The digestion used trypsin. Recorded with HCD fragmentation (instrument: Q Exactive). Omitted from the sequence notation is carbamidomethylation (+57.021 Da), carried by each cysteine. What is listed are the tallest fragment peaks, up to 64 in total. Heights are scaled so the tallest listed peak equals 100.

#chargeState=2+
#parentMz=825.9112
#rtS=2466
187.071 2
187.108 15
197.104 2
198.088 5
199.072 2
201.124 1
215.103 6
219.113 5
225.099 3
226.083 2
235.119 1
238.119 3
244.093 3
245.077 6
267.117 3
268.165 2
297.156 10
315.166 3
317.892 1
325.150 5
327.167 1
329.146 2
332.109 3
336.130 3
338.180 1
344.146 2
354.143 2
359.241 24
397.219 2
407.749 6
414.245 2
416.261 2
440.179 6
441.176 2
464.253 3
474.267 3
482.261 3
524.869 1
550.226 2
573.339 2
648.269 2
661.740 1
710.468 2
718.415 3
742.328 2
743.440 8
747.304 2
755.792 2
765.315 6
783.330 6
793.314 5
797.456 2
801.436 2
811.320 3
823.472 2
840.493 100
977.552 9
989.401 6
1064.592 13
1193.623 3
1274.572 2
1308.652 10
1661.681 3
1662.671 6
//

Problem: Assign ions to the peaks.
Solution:
187.071: b2
187.108: int(VD-CO)
197.104: int(SH-CO)
215.103: int(VD)
225.099: int(SH)
226.083: b3-H2O
235.119: int(HP)
244.093: b3
245.077: int(DE)
268.165: int(PGL)
325.150: b4-H2O
329.146: int(GGVD)
332.109: int(DES)
336.130: int(ESH-H2O)
344.146: int(VDE)
354.143: int(ESH)
359.241: y3
440.179: b5-H2O
474.267: y4
482.261: int(PGLVD)
573.339: y5
743.440: y7
783.330: a8
793.314: b8-H2O
811.320: b8
823.472: y8-NH3
840.493: y8
977.552: y9
1064.592: y10
1193.623: y11
1274.572: b13-H2O
1308.652: y12

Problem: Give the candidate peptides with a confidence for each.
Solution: EGGVDESHPGLVDLAR - very strong, 99%

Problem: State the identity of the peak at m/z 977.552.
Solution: m/z 977.552 is due to y9, that is, the last 9 residues (HPGLVDLAR), charge 1+.

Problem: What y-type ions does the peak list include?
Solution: y3, y4, y5, y7, y8, y9, y10, y11 and y12.

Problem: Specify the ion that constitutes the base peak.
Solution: m/z 840.493, ion y8, the last 8 residues (PGLVDLAR), charge 1+.